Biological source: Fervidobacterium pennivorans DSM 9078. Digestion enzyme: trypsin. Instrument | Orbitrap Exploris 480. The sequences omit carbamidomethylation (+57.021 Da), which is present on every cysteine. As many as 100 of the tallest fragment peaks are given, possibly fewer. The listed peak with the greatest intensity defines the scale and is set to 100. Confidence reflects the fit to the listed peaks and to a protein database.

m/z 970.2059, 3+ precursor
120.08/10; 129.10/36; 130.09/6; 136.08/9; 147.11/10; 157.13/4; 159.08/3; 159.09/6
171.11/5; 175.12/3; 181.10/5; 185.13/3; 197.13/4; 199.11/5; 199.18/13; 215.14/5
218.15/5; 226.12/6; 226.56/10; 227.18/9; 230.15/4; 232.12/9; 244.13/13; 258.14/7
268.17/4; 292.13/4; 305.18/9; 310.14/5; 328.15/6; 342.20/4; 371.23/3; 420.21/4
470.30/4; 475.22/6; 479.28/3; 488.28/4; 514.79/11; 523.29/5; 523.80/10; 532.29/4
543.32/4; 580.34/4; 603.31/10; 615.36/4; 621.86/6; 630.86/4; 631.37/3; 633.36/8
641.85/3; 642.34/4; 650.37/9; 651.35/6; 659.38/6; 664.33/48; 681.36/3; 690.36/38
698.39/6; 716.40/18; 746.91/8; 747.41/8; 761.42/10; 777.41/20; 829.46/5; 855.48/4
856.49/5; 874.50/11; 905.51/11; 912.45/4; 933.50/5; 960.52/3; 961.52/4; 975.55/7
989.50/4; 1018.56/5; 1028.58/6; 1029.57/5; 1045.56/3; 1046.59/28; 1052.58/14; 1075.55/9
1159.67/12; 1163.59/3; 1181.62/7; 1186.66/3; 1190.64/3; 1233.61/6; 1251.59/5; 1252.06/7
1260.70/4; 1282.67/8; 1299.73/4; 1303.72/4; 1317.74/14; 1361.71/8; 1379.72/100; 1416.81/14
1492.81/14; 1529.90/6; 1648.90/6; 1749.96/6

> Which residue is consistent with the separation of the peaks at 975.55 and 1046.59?
The distance between the peaks is 71.04, which fits the residue mass of alanine (A), 71.04.

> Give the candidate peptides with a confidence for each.
1) ILDKYQLTAITGVIPTEFKLPFDSAK	99%

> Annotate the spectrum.
1379.72 = y12+, 664.33 = y6+, 690.36 = y12++, 129.10 = y1-H2O+, 1046.59 = b9+, 777.41 = y7+, 716.40 = internal PTEFKL, 1052.58 = y9+, 1416.81 = b13+, 1492.81 = y13+, 1317.74 = b12+, 244.13 = internal DK, 199.18 = a2+, 1159.67 = b10+, 874.50 = b7+, 514.79 = b9-H2O++, 905.51 = y8+, 761.42 = b6+, 147.11 = y1+, 523.80 = b9++, 120.08 = imm(F), 603.31 = internal PTEFK, 136.08 = imm(Y), 305.18 = y3+, 227.18 = b2+, 650.37 = b12-H2O++, 1282.67 = y11+, 1361.71 = y12-H2O+, 747.41 = y13++ isotope, 633.36 = b5+, 746.91 = y13++, 975.55 = b8+, 258.14 = internal TGV, 1181.62 = y10+, 1028.58 = b9-H2O+, 621.86 = b11-H2O++, 328.15 = internal PTE, 475.22 = internal PTEF, 659.38 = b12++, 1648.90 = y15+, 130.09 = y1-NH3+, 1749.96 = y16+, 1529.90 = b14+, 856.49 = b7-H2O+, 171.11 = internal PT-CO, 199.11 = internal PT, 218.15 = y2+, 181.10 = internal PT-H2O, 1029.57 = b9-NH3+, 215.14 = internal LT, 310.14 = internal PTE-H2O, 342.20 = b3+, 197.13 = internal LT-H2O, 630.86 = b11++, 488.28 = b8++, 580.34 = b10++, 1299.73 = b12-H2O+, 157.13 = internal AI-CO, 470.30 = b4+, 292.13 = internal YQ, 420.21 = y4+, 185.13 = internal AI, 479.28 = b8-H2O++, 681.36 = y12-H2O++, 159.08 = internal TG, 371.23 = internal ITGV

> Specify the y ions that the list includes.
y1, y2, y3, y4, y6, y7, y8, y9, y10, y11, y12, y13, y15 and y16.

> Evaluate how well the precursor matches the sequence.
m/z (calc) = 970.2072; error = -1.3 ppm.